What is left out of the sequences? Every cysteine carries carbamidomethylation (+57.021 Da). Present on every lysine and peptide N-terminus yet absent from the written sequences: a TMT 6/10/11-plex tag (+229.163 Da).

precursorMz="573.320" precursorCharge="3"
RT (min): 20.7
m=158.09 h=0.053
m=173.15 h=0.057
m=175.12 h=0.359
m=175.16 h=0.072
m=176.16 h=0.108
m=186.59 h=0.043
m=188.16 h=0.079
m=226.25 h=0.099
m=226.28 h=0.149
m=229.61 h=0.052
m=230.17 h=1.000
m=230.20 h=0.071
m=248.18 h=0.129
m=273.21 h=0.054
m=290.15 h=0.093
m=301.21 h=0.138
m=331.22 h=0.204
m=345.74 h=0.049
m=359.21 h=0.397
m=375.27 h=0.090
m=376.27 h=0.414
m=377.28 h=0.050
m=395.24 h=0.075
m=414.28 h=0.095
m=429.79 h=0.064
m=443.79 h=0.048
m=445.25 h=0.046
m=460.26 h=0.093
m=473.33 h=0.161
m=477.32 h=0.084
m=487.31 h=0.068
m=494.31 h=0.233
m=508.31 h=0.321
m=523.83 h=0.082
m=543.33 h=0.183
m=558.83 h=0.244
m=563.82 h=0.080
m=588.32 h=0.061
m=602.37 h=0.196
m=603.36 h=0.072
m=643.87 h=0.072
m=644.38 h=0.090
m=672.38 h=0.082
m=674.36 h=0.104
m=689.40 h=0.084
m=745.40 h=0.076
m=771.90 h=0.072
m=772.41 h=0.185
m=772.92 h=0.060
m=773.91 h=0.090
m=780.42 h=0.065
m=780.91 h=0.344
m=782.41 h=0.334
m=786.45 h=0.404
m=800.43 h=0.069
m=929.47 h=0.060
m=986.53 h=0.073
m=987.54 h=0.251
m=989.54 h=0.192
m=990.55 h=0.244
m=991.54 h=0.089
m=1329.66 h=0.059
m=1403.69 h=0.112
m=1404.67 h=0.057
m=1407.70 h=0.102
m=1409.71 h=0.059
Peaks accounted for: y1 +R (175.12) | y4^2 +KQE (395.24) | y7^2 +EQE (588.32) | b1 +A (301.21) | b2 +L (414.28) | b3 +E (543.33) | b4 +E (672.38) | b5 +Q (800.43) | b6 +E (929.47) | b7^2 +K (643.87) | b9^2 +QE (772.41) | y1-17 (158.09) | a1 (273.21) | a4 (644.38) | cleaved tag (230.17)
What it could be:
  ALEEQEKQER | confident
Modified residues: only the fixed ones
Formula: C67[13C]8H126N18[15N]2O25
Calculated mass: 1716.9412 Da
Intensity explained: 27%
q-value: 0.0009
From protein: ADP-ribosylation factor-like protein 13B (ARL13B, Q3SXY8)
Location: 210-219
Taxon: Homo sapiens
Neutral mass: 1716.938 Da

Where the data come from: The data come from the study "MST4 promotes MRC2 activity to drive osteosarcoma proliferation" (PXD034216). Biological source: Homo sapiens. Conditions of this sample: strain: SaOS-2; material: osteosarcoma cells; tmt mix: MST4 overexpression and empty vector control, three replicates each. Digestion was done with trypsin. Mass spectrometer Orbitrap Fusion, fragmentation HCD.